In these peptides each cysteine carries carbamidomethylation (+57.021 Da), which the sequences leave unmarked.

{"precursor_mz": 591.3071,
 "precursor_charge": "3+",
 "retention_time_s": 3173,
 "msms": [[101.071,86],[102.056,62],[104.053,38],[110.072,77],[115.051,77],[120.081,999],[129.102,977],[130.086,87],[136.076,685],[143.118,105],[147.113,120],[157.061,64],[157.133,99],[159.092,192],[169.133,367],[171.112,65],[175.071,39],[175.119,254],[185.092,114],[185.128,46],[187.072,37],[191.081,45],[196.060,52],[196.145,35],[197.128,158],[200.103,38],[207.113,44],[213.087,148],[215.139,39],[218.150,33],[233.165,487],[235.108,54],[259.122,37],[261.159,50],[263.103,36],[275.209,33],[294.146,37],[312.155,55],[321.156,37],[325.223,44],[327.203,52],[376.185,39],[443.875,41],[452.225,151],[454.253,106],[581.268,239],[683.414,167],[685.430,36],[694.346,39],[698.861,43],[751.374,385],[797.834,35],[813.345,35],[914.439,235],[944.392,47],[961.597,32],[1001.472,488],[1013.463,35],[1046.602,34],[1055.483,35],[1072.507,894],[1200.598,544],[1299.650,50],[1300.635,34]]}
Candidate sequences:
- IFDPVKASYGIENYR [0.99]
Matched intensity: 70% | Cleavages seen: 12 of 14 | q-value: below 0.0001 | From protein: Paraslipin (FUT82_15255, A0A0B7H044) | Precursor neutral mass: 1770.899 Da | Residues whose order the peaks leave open: I1-F2, N13-Y14
Peaks accounted for: {"102.06": "imm E", "120.08": "imm F", "136.08": "imm Y", "143.12": "int. GI-CO", "169.13": "int. PV-CO", "171.11": "int. GI", "175.12": "y1", "185.09": "int. DP-CO", "197.13": "int. PV", "213.09": "int. DP", "233.17": "a2", "235.11": "int. FD-CO", "261.16": "b2", "263.10": "int. FD", "312.16": "int. DPV", "321.16": "y2-NH3", "325.22": "int. PVK", "376.19": "b3", "452.23": "y3", "581.27": "y4", "694.35": "y5", "698.86": "y12++", "751.37": "y6", "914.44": "y7", "1001.47": "y8", "1055.48": "y9-NH3", "1072.51": "y9", "1200.60": "y10", "1299.65": "y11"}

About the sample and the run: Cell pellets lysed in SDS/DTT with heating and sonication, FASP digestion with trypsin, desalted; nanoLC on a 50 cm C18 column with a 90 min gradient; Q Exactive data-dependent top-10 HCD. Digestion was done with trypsin. Mass spectrometer used: Q Exactive.